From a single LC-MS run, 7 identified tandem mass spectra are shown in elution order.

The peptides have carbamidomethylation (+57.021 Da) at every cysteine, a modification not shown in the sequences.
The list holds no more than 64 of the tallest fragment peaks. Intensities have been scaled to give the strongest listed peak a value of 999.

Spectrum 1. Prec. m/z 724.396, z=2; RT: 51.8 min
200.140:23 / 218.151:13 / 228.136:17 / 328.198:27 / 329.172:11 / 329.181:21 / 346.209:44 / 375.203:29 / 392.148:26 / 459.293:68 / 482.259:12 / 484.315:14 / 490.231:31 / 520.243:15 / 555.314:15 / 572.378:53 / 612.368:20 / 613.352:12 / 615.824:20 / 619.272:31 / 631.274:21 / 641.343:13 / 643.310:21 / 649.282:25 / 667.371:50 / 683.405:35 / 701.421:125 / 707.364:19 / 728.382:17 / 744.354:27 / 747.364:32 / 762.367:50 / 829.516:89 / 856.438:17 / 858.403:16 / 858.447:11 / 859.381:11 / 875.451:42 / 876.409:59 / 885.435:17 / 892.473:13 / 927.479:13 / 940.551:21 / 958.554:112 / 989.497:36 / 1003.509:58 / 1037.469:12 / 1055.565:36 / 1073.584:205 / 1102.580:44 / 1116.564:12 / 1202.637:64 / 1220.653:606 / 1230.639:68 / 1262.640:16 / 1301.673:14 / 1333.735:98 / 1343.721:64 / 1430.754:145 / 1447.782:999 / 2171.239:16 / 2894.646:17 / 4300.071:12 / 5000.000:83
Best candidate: NIFDEKEILQAK (secure, 99%)
Backbone bonds with an ion: 11 of 11
Annotation:
200.140:23 a2 / 218.151:13 y2 / 228.136:17 b2 / 328.198:27 y3-H2O / 329.172:11 unassigned / 329.181:21 y3-NH3 / 346.209:44 y3 / 375.203:29 b3 / 392.148:26 int FDE / 459.293:68 y4 / 482.259:12 unassigned / 484.315:14 int KEIL / 490.231:31 b4 / 520.243:15 int FDEK / 555.314:15 unassigned / 572.378:53 y5 / 612.368:20 unassigned / 613.352:12 unassigned / 615.824:20 b10 2+ / 619.272:31 b5 / 631.274:21 unassigned / 641.343:13 unassigned / 643.310:21 unassigned / 649.282:25 unassigned / 667.371:50 y11 2+ / 683.405:35 y6-H2O / 701.421:125 y6 / 707.364:19 unassigned / 728.382:17 unassigned / 744.354:27 unassigned / 747.364:32 b6 / 762.367:50 unassigned / 829.516:89 y7 / 856.438:17 unassigned / 858.403:16 b7-H2O / 858.447:11 unassigned / 859.381:11 b7-NH3 / 875.451:42 unassigned / 876.409:59 b7 / 885.435:17 unassigned / 892.473:13 unassigned / 927.479:13 unassigned / 940.551:21 y8-H2O / 958.554:112 y8 / 989.497:36 b8 / 1003.509:58 unassigned / 1037.469:12 unassigned / 1055.565:36 y9-H2O / 1073.584:205 y9 / 1102.580:44 b9 / 1116.564:12 unassigned / 1202.637:64 y10-H2O / 1220.653:606 y10 / 1230.639:68 b10 / 1262.640:16 unassigned / 1301.673:14 b11 / 1333.735:98 y11 / 1343.721:64 unassigned / 1430.754:145 unassigned / 1447.782:999 prec / 2171.239:16 unassigned / 2894.646:17 unassigned / 4300.071:12 unassigned / 5000.000:83 unassigned

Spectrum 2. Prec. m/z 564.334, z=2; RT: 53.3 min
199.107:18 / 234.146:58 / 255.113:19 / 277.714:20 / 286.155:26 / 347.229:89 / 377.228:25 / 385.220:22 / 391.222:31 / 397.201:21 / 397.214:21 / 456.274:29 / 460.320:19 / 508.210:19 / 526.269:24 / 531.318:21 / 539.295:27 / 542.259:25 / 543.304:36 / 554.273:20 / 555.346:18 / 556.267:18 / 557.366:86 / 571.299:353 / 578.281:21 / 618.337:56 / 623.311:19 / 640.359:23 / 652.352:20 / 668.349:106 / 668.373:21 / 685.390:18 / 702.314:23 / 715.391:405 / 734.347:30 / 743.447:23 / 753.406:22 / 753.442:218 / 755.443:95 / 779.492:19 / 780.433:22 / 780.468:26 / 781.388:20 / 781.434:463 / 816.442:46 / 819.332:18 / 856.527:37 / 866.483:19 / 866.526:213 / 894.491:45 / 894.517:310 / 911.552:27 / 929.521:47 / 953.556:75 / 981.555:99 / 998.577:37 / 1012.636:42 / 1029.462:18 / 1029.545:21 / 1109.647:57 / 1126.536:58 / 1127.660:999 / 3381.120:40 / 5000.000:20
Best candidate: DRLWPILSK (secure, 99%)
Backbone bonds with an ion: 8 of 8
Annotation:
199.107:18 unassigned / 234.146:58 y2 / 255.113:19 b2-NH3 / 277.714:20 unassigned / 286.155:26 b4 2+ / 347.229:89 y3 / 377.228:25 unassigned / 385.220:22 b3 / 391.222:31 b6 2+ / 397.201:21 unassigned / 397.214:21 unassigned / 456.274:29 int RLW / 460.320:19 y4 / 508.210:19 unassigned / 526.269:24 unassigned / 531.318:21 unassigned / 539.295:27 unassigned / 542.259:25 unassigned / 543.304:36 a4 / 554.273:20 b4-NH3 / 555.346:18 unassigned / 556.267:18 unassigned / 557.366:86 y5 / 571.299:353 b4 / 578.281:21 unassigned / 618.337:56 unassigned / 623.311:19 unassigned / 640.359:23 a5 / 652.352:20 unassigned / 668.349:106 b5 / 668.373:21 unassigned / 685.390:18 unassigned / 702.314:23 unassigned / 715.391:405 unassigned / 734.347:30 unassigned / 743.447:23 y6 / 753.406:22 unassigned / 753.442:218 a6 / 755.443:95 unassigned / 779.492:19 unassigned / 780.433:22 unassigned / 780.468:26 unassigned / 781.388:20 unassigned / 781.434:463 b6 / 816.442:46 unassigned / 819.332:18 unassigned / 856.527:37 y7 / 866.483:19 unassigned / 866.526:213 a7 / 894.491:45 unassigned / 894.517:310 b7 / 911.552:27 unassigned / 929.521:47 unassigned / 953.556:75 a8 / 981.555:99 b8 / 998.577:37 unassigned / 1012.636:42 y8 / 1029.462:18 unassigned / 1029.545:21 unassigned / 1109.647:57 unassigned / 1126.536:58 unassigned / 1127.660:999 prec / 3381.120:40 unassigned / 5000.000:20 unassigned
Apparently also in the isolation window: EALTPSGWLR (2+), giving y5 618.34, y6 715.39, y7 816.44, y8 929.52

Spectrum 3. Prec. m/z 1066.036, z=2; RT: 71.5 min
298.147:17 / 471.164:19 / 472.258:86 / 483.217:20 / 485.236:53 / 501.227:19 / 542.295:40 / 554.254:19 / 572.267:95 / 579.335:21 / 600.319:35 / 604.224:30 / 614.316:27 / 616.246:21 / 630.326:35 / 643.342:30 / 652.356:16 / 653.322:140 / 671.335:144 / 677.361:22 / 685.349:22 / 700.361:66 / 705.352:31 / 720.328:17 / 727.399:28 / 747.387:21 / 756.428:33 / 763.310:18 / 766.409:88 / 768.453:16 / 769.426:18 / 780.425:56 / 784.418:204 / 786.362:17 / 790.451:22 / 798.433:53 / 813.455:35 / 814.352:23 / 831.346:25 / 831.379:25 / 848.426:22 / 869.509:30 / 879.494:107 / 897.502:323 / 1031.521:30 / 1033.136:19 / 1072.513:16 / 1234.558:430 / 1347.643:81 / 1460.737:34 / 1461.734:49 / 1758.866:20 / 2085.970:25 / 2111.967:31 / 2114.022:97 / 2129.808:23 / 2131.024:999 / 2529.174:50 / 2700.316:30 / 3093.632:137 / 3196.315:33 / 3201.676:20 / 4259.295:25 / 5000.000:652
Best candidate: AVEGQSVLLPCETFGAPMPK (probable, 90%)
Backbone bonds with an ion: 9 of 19
Annotation:
298.147:17 unassigned / 471.164:19 unassigned / 472.258:86 y4 / 483.217:20 unassigned / 485.236:53 b5 / 501.227:19 unassigned / 542.295:40 unassigned / 554.254:19 b6-H2O / 572.267:95 b6 / 579.335:21 unassigned / 600.319:35 y6 / 604.224:30 unassigned / 614.316:27 unassigned / 616.246:21 unassigned / 630.326:35 unassigned / 643.342:30 a7 / 652.356:16 unassigned / 653.322:140 b7-H2O / 671.335:144 b7 / 677.361:22 unassigned / 685.349:22 unassigned / 700.361:66 unassigned / 705.352:31 unassigned / 720.328:17 unassigned / 727.399:28 unassigned / 747.387:21 y7 / 756.428:33 a8 / 763.310:18 unassigned / 766.409:88 b8-H2O / 768.453:16 unassigned / 769.426:18 unassigned / 780.425:56 unassigned / 784.418:204 b8 / 786.362:17 unassigned / 790.451:22 unassigned / 798.433:53 unassigned / 813.455:35 unassigned / 814.352:23 unassigned / 831.346:25 unassigned / 831.379:25 unassigned / 848.426:22 y8 / 869.509:30 a9 / 879.494:107 b9-H2O / 897.502:323 b9 / 1031.521:30 unassigned / 1033.136:19 unassigned / 1072.513:16 unassigned / 1234.558:430 y11 / 1347.643:81 y12 / 1460.737:34 y13 / 1461.734:49 y13 13C / 1758.866:20 unassigned / 2085.970:25 unassigned / 2111.967:31 unassigned / 2114.022:97 unassigned / 2129.808:23 unassigned / 2131.024:999 unassigned / 2529.174:50 unassigned / 2700.316:30 unassigned / 3093.632:137 unassigned / 3196.315:33 unassigned / 3201.676:20 unassigned / 4259.295:25 unassigned / 5000.000:652 unassigned

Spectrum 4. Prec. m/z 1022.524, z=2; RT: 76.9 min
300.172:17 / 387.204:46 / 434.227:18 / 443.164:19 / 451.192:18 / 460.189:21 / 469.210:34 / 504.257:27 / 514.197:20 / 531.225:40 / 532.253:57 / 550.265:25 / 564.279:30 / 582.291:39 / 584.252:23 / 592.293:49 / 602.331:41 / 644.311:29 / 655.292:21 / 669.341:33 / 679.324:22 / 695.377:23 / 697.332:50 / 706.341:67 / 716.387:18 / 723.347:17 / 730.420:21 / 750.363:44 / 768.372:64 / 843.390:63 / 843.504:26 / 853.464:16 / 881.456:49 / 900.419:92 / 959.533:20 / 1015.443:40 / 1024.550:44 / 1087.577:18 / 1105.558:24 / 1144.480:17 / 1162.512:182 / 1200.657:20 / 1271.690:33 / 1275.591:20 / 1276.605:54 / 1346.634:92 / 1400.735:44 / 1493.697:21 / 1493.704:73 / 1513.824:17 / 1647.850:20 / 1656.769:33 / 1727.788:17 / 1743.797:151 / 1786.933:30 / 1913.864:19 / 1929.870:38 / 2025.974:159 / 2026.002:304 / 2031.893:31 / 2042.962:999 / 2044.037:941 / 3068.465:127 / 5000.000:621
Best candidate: QEMAAIEALEDIKELNAR (probable, 90%)
Backbone bonds with an ion: 10 of 17
Annotation:
300.172:17 unassigned / 387.204:46 unassigned / 434.227:18 unassigned / 443.164:19 b4-NH3 / 451.192:18 unassigned / 460.189:21 b4 / 469.210:34 unassigned / 504.257:27 unassigned / 514.197:20 b5-NH3 / 531.225:40 b5 / 532.253:57 unassigned / 550.265:25 unassigned / 564.279:30 unassigned / 582.291:39 unassigned / 584.252:23 unassigned / 592.293:49 unassigned / 602.331:41 y5 / 644.311:29 b6 / 655.292:21 unassigned / 669.341:33 unassigned / 679.324:22 unassigned / 695.377:23 unassigned / 697.332:50 unassigned / 706.341:67 unassigned / 716.387:18 unassigned / 723.347:17 unassigned / 730.420:21 y6 / 750.363:44 unassigned / 768.372:64 unassigned / 843.390:63 unassigned / 843.504:26 y7 / 853.464:16 unassigned / 881.456:49 unassigned / 900.419:92 unassigned / 959.533:20 unassigned / 1015.443:40 unassigned / 1024.550:44 unassigned / 1087.577:18 y9 / 1105.558:24 unassigned / 1144.480:17 unassigned / 1162.512:182 unassigned / 1200.657:20 y10 / 1271.690:33 y11 / 1275.591:20 unassigned / 1276.605:54 unassigned / 1346.634:92 unassigned / 1400.735:44 y12 / 1493.697:21 unassigned / 1493.704:73 unassigned / 1513.824:17 y13 / 1647.850:20 unassigned / 1656.769:33 unassigned / 1727.788:17 unassigned / 1743.797:151 unassigned / 1786.933:30 y16 / 1913.864:19 unassigned / 1929.870:38 unassigned / 2025.974:159 unassigned / 2026.002:304 unassigned / 2031.893:31 unassigned / 2042.962:999 unassigned / 2044.037:941 prec / 3068.465:127 unassigned / 5000.000:621 unassigned

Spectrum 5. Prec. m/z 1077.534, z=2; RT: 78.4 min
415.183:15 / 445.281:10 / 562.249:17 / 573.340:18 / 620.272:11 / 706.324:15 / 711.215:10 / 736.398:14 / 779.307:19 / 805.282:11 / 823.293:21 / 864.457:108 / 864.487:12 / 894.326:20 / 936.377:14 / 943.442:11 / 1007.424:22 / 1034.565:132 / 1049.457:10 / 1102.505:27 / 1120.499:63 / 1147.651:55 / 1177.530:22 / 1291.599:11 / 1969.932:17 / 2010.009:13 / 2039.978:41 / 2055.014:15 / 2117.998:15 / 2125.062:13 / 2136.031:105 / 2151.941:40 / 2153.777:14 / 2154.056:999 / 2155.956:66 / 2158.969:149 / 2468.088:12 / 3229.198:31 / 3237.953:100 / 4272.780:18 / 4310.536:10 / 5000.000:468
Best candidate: LADDFGCDLIGIQYQQGLK (secure, 99%)
Backbone bonds with an ion: 12 of 18
Annotation:
415.183:15 b4 / 445.281:10 y4 / 562.249:17 b5 / 573.340:18 y5 / 620.272:11 unassigned / 706.324:15 unassigned / 711.215:10 unassigned / 736.398:14 y6 / 779.307:19 b7 / 805.282:11 unassigned / 823.293:21 unassigned / 864.457:108 y7 / 864.487:12 unassigned / 894.326:20 b8 / 936.377:14 unassigned / 943.442:11 unassigned / 1007.424:22 b9 / 1034.565:132 y9 / 1049.457:10 unassigned / 1102.505:27 b10-H2O / 1120.499:63 b10 / 1147.651:55 y10 / 1177.530:22 b11 / 1291.599:11 unassigned / 1969.932:17 y17 / 2010.009:13 unassigned / 2039.978:41 unassigned / 2055.014:15 unassigned / 2117.998:15 unassigned / 2125.062:13 unassigned / 2136.031:105 unassigned / 2151.941:40 unassigned / 2153.777:14 unassigned / 2154.056:999 prec / 2155.956:66 unassigned / 2158.969:149 unassigned / 2468.088:12 unassigned / 3229.198:31 unassigned / 3237.953:100 unassigned / 4272.780:18 unassigned / 4310.536:10 unassigned / 5000.000:468 unassigned

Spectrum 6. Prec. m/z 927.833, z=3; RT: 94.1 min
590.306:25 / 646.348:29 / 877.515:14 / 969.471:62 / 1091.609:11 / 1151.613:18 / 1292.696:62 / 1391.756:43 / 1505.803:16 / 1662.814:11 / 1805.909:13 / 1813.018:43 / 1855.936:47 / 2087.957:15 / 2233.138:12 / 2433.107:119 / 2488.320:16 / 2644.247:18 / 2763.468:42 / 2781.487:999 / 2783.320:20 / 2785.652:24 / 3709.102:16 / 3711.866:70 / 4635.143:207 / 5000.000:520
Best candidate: RVDAFGWHPIIVNGQDVSQLLAAFK (probable, 90%)
Backbone bonds with an ion: 10 of 24
Annotation:
590.306:25 b10 2+ / 646.348:29 unassigned / 877.515:14 y8 / 969.471:62 b8 / 1091.609:11 y10 / 1151.613:18 unassigned / 1292.696:62 b11 / 1391.756:43 b12 / 1505.803:16 b13 / 1662.814:11 unassigned / 1805.909:13 b16 / 1813.018:43 y17 / 1855.936:47 unassigned / 2087.957:15 unassigned / 2233.138:12 b20 / 2433.107:119 unassigned / 2488.320:16 b23 / 2644.247:18 unassigned / 2763.468:42 unassigned / 2781.487:999 prec / 2783.320:20 unassigned / 2785.652:24 unassigned / 3709.102:16 unassigned / 3711.866:70 unassigned / 4635.143:207 unassigned / 5000.000:520 unassigned

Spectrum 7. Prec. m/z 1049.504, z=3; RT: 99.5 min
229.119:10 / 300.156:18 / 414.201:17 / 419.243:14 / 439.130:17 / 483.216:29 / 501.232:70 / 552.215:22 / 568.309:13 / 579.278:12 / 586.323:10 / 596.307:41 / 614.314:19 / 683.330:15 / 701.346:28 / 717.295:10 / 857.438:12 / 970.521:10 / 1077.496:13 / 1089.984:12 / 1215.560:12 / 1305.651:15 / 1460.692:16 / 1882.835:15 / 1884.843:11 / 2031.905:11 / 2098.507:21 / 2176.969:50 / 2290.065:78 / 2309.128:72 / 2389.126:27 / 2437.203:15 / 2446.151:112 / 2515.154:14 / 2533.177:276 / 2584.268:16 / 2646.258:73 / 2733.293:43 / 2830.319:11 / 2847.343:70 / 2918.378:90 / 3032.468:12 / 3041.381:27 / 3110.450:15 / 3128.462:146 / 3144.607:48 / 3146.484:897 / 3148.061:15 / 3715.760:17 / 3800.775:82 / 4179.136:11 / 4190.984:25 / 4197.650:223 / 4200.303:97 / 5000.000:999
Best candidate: DLANSISGVIFFHETFYQEDDNGKPFR (probable, 90%)
Backbone bonds with an ion: 12 of 26
Annotation:
229.119:10 b2 / 300.156:18 b3 / 414.201:17 b4 / 419.243:14 y3 / 439.130:17 unassigned / 483.216:29 b5-H2O / 501.232:70 b5 / 552.215:22 unassigned / 568.309:13 unassigned / 579.278:12 unassigned / 586.323:10 a6 / 596.307:41 b6-H2O / 614.314:19 b6 / 683.330:15 b7-H2O / 701.346:28 b7 / 717.295:10 unassigned / 857.438:12 b9 / 970.521:10 b10 / 1077.496:13 y9 / 1089.984:12 unassigned / 1215.560:12 unassigned / 1305.651:15 unassigned / 1460.692:16 unassigned / 1882.835:15 y15 / 1884.843:11 unassigned / 2031.905:11 unassigned / 2098.507:21 unassigned / 2176.969:50 y17 / 2290.065:78 y18 / 2309.128:72 unassigned / 2389.126:27 y19 / 2437.203:15 unassigned / 2446.151:112 y20 / 2515.154:14 y21-H2O / 2533.177:276 y21 / 2584.268:16 unassigned / 2646.258:73 y22 / 2733.293:43 y23 / 2830.319:11 y24-NH3 / 2847.343:70 y24 / 2918.378:90 y25 / 3032.468:12 unassigned / 3041.381:27 unassigned / 3110.450:15 unassigned / 3128.462:146 unassigned / 3144.607:48 unassigned / 3146.484:897 prec / 3148.061:15 unassigned / 3715.760:17 unassigned / 3800.775:82 unassigned / 4179.136:11 unassigned / 4190.984:25 unassigned / 4197.650:223 unassigned / 4200.303:97 unassigned / 5000.000:999 unassigned

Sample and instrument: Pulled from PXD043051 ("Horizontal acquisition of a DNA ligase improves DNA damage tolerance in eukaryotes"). The sample originates from Adineta vaga. Conditions of this sample: material: whole animal soluble protein extract. Digested with trypsin. Spectrometer: timsTOF Pro.